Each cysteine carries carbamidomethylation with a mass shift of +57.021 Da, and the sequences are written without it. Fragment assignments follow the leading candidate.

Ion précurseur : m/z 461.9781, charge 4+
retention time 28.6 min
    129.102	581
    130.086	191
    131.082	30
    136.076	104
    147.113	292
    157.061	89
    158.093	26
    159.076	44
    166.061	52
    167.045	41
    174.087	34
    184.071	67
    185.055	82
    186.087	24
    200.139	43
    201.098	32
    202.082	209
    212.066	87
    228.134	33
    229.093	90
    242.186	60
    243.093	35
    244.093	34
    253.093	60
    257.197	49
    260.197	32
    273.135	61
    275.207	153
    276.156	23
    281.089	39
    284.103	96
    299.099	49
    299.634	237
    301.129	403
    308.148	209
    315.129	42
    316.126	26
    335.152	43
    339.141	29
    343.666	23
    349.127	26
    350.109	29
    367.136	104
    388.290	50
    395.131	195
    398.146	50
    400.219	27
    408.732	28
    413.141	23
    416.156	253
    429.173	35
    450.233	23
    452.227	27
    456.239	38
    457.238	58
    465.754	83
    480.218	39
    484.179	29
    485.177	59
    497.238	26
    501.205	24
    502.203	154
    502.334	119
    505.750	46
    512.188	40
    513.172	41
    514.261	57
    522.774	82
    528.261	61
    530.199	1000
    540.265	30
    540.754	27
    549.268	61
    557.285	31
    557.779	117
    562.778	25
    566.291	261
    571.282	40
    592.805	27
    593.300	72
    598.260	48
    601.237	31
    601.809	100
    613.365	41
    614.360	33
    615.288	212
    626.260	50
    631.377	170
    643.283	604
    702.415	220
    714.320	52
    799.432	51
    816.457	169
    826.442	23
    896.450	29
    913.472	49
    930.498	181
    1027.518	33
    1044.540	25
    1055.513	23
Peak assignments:
129.102 → y1-H2O
130.086 → y1-NH3
131.082 → internal AS-CO
136.076 → immonium Y
147.113 → y1
158.093 → internal NA-CO
159.076 → internal AS
174.087 → internal SN-CO
184.071 → internal SN-H2O
186.087 → internal NA
200.139 → internal NI-CO
201.098 → internal NN-CO
202.082 → internal SN
228.134 → internal NI
229.093 → internal NN
242.186 → internal LK
244.093 → internal EN
253.093 → internal HD
257.197 → y2-H2O
273.135 → a2
275.207 → y2
301.129 → b2
315.129 → internal NAE
316.126 → internal SNN
367.136 → internal HDN
388.290 → y3
398.146 → b3-H2O
400.219 → y7-NH3++
408.732 → y7++
416.156 → b3
429.173 → internal NNAE
457.238 → y8-NH3++
465.754 → y8++
480.218 → internal HDNI
502.203 → a4
502.334 → y4
512.188 → b4-H2O
513.172 → b4-NH3
514.261 → y9-NH3++
522.774 → y9++
530.199 → b4
557.285 → y10-H2O++
557.779 → y10-NH3++
566.291 → y10++
592.805 → y11-H2O++
593.300 → y11-NH3++
601.809 → y11++
613.365 → y5-H2O
615.288 → a5
626.260 → b5-NH3
631.377 → y5
643.283 → b5
702.415 → y6
714.320 → b6
799.432 → y7-NH3
816.457 → y7
913.472 → y8-NH3
930.498 → y8
1027.518 → y9-NH3
1044.540 → y9
Shortlist: {"YHDNIASNNNAENLKK": 0.99}
Mods: none | Calculated mass: 1843.8813 Da | Precursor error: +1.1 ppm | Intensity explained: 77% | Bonds covered: 14 of 15 | Order not shown by the fragments: Y1-H2

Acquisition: The proteins had been digested by trypsin. Mass spectrometer: Orbitrap Exploris 480. Fragmentation method: HCD.